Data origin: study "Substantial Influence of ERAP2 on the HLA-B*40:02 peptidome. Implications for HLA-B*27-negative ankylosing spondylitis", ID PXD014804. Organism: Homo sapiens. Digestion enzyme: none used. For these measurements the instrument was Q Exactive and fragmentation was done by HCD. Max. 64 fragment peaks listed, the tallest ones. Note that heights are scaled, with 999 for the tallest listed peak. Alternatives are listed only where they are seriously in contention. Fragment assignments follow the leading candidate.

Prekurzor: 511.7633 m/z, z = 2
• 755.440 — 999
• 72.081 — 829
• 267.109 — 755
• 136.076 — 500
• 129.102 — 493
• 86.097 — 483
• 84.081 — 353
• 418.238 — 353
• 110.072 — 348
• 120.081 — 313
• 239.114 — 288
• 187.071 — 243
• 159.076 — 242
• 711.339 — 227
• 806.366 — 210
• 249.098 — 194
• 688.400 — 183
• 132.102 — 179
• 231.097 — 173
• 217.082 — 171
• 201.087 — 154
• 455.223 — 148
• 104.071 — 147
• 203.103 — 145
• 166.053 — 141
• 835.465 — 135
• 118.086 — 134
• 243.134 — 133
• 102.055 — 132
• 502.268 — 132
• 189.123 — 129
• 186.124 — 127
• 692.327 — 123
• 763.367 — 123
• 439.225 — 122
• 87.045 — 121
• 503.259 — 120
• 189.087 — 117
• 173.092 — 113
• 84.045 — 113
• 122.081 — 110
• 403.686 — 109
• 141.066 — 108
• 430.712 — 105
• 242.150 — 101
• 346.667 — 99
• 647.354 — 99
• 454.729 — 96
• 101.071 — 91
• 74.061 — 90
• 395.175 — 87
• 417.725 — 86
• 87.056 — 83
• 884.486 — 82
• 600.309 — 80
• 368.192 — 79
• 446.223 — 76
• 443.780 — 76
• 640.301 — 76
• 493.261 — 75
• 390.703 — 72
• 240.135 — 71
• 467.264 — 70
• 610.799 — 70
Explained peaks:
118.086 y1 +V
231.097 b2 +TE
446.223 b4 +KS
692.327 b6 +VM[Oxidation]
346.667 b6 2+
806.366 b7 +N
403.686 b7 2+
395.175 b7-NH3 2+
74.061 a1
203.103 a2
72.081 imm(V)
84.045 imm(E-H2O)
84.081 imm(K-NH3)
87.056 imm(N)
102.055 imm(E)
First choice: TEKSVM[Oxidation]NVV (99%)
Elemental formula: C42H75N11O16S; Calculated monoisotopic mass: 1021.5114 Da; Precursor mass error: +0.6 ppm; Observed mass: 1021.512 Da; Order not shown by the fragments: T1-E2, K3-S4, V5-M6